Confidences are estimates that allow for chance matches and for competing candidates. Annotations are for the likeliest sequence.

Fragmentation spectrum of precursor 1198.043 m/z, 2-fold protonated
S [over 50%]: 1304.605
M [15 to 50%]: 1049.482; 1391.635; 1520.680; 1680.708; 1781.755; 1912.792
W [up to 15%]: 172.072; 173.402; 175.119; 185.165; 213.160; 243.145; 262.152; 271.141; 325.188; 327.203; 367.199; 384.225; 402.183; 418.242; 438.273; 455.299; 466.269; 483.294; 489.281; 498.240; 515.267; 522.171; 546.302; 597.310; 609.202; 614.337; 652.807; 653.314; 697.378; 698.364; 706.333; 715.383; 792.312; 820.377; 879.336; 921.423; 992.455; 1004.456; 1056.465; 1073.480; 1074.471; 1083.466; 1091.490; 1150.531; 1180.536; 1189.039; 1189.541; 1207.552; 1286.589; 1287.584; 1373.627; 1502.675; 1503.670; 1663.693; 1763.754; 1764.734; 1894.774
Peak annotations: 172.072 (NG internal) | 175.119 (y1) | 185.165 (a2) | 213.160 (b2) | 262.152 (y2) | 271.141 (VNG internal) | 327.203 (b3) | 367.199 (b4-17) | 384.225 (b4) | 402.183 (NGVM internal) | 418.242 (y4) | 455.299 (a5) | 466.269 (b5-17) | 483.294 (b5) | 489.281 (y5) | 522.171 (MTC(+57.02)E internal) | 546.302 (y6) | 597.310 (b6-17) | 614.337 (b6) | 652.807 (y14^2+) | 653.314 (y14^2+ isotope) | 697.378 (b7-18) | 706.333 (y7) | 715.383 (b7) | 820.377 (y8) | 921.423 (y9) | 992.455 (y10) | 1004.456 (b9) | 1049.482 (y11) | 1073.480 (b10-18) | 1074.471 (b10-17) | 1083.466 (y22-17^2+) | 1091.490 (b10) | 1150.531 (y12) | 1189.039 (prec-18^2+) | 1189.541 (prec-17^2+) | 1207.552 (y13) | 1286.589 (y14-18) | 1287.584 (y14-17) | 1304.605 (y14) | 1373.627 (y15-18) | 1391.635 (y15) | 1502.675 (y16-18) | 1503.670 (y16-18 isotope) | 1520.680 (y16) | 1663.693 (y17-17) | 1680.708 (y17) | 1763.754 (y18-18) | 1764.734 (y18-17) | 1781.755 (y18) | 1894.774 (y19-18) | 1912.792 (y19)
Putative peptide: LVNGVMTC(+57.02)ESPGTGATNC(+57.02)GAGVSR (confidence 99%)
Intensity explained: 94%
Backbone bonds with an ion: 21 of 23
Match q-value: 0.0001
Protein match: Periplasmic oligopeptide-binding protein (oppA, A0A0D8FXN5)
Residues: 436-459
Protein's organism: Ferrimicrobium acidiphilum
Neutral mass: 2394.071 Da
Order not fixed by the main ion series: L1-V2, G21-V22

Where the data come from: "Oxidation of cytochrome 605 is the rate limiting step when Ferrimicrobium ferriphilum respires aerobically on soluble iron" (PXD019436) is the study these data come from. The material is from Ferrimicrobium acidiphilum DSM 19497. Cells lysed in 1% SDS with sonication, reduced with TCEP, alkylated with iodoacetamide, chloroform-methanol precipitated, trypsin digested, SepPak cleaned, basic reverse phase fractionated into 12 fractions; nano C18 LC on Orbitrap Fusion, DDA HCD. Recorded for this sample: run type: fraction series; strain: DSM 19497; material: cells; fraction: basic reverse phase fraction 09. Digestion was done with trypsin. Measured on Orbitrap Fusion (HCD).